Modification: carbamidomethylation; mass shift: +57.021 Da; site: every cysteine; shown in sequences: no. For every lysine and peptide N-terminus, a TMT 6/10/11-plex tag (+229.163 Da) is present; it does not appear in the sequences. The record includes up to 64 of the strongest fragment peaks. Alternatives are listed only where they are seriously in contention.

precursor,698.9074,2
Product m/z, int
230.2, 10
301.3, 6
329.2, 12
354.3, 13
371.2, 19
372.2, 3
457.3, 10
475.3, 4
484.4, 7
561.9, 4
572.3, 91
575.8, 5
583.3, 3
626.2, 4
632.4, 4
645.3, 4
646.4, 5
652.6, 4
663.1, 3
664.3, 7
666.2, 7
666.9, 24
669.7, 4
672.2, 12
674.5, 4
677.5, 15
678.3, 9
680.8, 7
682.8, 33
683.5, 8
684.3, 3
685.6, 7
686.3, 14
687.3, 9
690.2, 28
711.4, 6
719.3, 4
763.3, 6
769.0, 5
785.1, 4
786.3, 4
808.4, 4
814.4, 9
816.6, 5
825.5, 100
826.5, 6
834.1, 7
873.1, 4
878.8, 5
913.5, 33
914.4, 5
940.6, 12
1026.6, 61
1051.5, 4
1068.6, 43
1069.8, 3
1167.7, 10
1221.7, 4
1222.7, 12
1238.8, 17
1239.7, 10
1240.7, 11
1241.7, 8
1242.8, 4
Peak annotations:
mz,ion
371.2,y3 +PVR
484.4,y4 +I
583.3,y5 +V
711.4,y7 +GA
825.5,y8 +N
940.6,y9 +D
1068.6,y10 +Q
329.2,b1 +V
457.3,b2 +Q
572.3,b3 +D
686.3,b4 +N
814.4,b6 +GA
913.5,b7 +V
1026.6,b8 +I
1222.7,b10 +PV
354.3,y3-17
808.4,y8-17
1051.5,y10-17
301.3,a1
690.2,precursor-18(2+)
372.2,y3 isotope
826.5,y8 isotope
914.4,b7 isotope
1069.8,y10 isotope
Possible peptides:
#1 VQDNGAVIPVR: 99%
Backbone bonds with an ion: 8 of 10 | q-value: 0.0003 | Protein: S-adenosylmethionine synthase isoform type-1 (Mat1a, P13444) | Position in protein: 190-200 | Organism: Rattus norvegicus | Precursor neutral mass: 1395.800 Da

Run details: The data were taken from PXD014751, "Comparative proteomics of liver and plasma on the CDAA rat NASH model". Sample origin: Rattus norvegicus. Experimental condition: strain: Han Wistar (RjHan:WI); time: 12 weeks on diet; diet: CDAA and CSAA animals mixed in one TMT plex. Digestion was done with trypsin. Setup: Orbitrap Fusion Lumos, CID. MS2 resolution: low (0.5 m/z tolerance).